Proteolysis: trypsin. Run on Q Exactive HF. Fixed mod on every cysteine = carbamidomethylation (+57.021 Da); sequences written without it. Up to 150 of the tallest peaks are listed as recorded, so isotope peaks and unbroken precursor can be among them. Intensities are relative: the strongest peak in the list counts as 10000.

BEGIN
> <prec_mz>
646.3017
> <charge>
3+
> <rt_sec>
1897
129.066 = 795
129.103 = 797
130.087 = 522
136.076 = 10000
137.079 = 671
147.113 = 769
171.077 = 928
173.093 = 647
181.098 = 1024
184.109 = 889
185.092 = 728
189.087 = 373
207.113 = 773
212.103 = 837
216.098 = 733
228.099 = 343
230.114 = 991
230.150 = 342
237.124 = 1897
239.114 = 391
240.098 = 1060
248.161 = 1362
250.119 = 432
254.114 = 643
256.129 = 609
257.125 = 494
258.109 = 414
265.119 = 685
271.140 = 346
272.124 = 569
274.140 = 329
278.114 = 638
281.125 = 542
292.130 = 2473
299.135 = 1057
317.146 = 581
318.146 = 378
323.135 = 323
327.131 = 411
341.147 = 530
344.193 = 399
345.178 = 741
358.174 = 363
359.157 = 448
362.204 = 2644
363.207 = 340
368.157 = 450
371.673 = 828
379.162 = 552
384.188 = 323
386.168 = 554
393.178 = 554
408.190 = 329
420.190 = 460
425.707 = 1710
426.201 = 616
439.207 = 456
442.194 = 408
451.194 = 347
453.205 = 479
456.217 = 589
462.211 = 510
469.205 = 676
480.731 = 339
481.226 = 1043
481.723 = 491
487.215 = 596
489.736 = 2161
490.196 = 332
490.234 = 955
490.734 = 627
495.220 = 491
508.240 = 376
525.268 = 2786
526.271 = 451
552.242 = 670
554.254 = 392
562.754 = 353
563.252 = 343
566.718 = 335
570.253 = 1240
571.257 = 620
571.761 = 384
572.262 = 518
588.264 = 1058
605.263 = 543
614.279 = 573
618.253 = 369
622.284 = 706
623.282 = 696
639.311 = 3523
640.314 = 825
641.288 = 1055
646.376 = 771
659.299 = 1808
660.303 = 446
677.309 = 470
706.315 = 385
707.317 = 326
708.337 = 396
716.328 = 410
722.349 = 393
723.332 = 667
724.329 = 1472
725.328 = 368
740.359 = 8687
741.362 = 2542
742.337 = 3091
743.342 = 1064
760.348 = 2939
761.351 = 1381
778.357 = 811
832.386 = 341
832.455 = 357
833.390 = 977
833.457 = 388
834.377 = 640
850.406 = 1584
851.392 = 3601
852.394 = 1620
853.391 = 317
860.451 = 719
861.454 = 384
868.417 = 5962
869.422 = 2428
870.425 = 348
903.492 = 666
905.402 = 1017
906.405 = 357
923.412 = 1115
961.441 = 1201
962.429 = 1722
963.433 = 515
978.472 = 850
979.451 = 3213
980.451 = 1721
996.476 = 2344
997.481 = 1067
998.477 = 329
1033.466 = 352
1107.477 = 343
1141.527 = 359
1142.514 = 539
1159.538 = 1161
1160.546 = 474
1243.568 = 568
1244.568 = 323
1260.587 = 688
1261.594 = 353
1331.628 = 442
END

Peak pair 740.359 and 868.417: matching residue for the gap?
Delta = 128.058; match: glutamine (Q) (residue mass 128.059).

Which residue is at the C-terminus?
Lysine, symbol K.

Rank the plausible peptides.
AGTSSTTATYQQTNYNTK (0.99)

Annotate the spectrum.
b2 129.066
y1-H2O 129.103
y1-NH3 130.087
Y immonium 136.076
Y immonium isotope 137.079
y1 147.113
internal TS-H2O 171.077
y3-NH3++ 173.093
internal TS 189.087
b3-H2O 212.103
internal TN 216.098
b3 230.114
y2-H2O 230.150
internal TY-CO 237.124
y2 248.161
internal NY-CO 250.119
internal TTA-H2O 256.129
internal QQ 257.125
internal TY 265.119
internal TTA 274.140
internal NY 278.114
internal YQ 292.130
b4-H2O 299.135
b4 317.146
y3-H2O 344.193
y3-NH3 345.178
internal QQT 358.174
y3 362.204
y3 isotope 363.207
internal TNY 379.162
b5-H2O 386.168
internal TYQ 393.178
internal YQQ 420.190
y7-H2O++ 425.707
y7-NH3++ 426.201
b6-H2O 487.215
y8-H2O++ 489.736
y8-H2O++ isotope 490.234
y8-H2O++ 2nd isotope 490.734
y4-NH3 508.240
y4 525.268
y4 isotope 526.271
b7-H2O 588.264
y5-NH3 622.284
y5 639.311
y5 isotope 640.314
b8-H2O 659.299
b8-H2O isotope 660.303
b8 677.309
y6-H2O 722.349
y6-NH3 723.332
y6 740.359
y6 isotope 741.362
b9-H2O 760.348
b9-H2O isotope 761.351
b9 778.357
y7-H2O 850.406
y7-NH3 851.392
y7-NH3 isotope 852.394
y7-NH3 2nd isotope 853.391
y7 868.417
y7 isotope 869.422
y7 2nd isotope 870.425
b10-H2O 923.412
y8-H2O 978.472
y8-NH3 979.451
y8-NH3 isotope 980.451
y8 996.476
y8 isotope 997.481
y8 2nd isotope 998.477
y9-H2O 1141.527
y9-NH3 1142.514
y9 1159.538
y9 isotope 1160.546
y10-NH3 1243.568
y10-NH3 isotope 1244.568
y10 1260.587
y10 isotope 1261.594
y11 1331.628

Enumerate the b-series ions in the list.
b2, b3, b4, b8 and b9.